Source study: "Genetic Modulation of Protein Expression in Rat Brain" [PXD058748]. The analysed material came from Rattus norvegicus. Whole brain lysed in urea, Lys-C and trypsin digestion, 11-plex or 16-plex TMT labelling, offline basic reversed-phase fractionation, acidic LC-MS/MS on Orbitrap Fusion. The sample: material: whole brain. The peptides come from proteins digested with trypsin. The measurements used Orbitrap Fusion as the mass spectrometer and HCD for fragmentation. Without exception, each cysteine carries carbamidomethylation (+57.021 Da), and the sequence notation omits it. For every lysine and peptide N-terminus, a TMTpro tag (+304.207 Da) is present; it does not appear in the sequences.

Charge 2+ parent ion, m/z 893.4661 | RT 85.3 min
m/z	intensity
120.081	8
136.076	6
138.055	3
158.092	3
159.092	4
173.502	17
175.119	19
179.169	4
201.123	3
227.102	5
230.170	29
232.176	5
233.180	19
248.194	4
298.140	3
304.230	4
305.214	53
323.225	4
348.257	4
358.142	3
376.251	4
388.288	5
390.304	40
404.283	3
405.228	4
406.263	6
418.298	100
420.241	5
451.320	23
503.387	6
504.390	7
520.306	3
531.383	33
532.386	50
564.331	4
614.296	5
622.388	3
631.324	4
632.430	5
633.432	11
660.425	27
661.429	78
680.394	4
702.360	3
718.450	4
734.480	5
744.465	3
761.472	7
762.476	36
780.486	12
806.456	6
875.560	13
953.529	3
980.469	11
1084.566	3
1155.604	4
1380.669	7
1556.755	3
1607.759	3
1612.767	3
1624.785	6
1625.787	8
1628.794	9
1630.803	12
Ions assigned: 175.119 y1 +R, 405.228 y3 +MV, 631.324 y5 +PE, 702.360 y6 +A, 980.469 y8 +FM, 1380.669 y12, 406.263 b1 +T, 564.331 b3 +GT, 806.456 b5 +LE, 953.529 b6 +F, 1084.566 b7 +M, 1155.604 b8 +A, 158.092 y1-17, 614.296 y5-17, 120.081 immonium F, 305.214 tag ion
Suggested sequence: TGTLEFMAPEMVR
Estimated probability: 0.90
Alternatives: none in contention
PTMs: only the fixed ones | Chemical formula: C72[13C]7H129N17[15N]2O23S2 | Calculated mass: 1784.9126 Da | Mass error: +2.8 ppm | Cleavages seen: 8 of 12 | Protein's organism: Rattus norvegicus | Measured neutral mass: 1784.918 Da | Residues the ladder does not order: G2-T3, L4-E5, P9-E10, M11-V12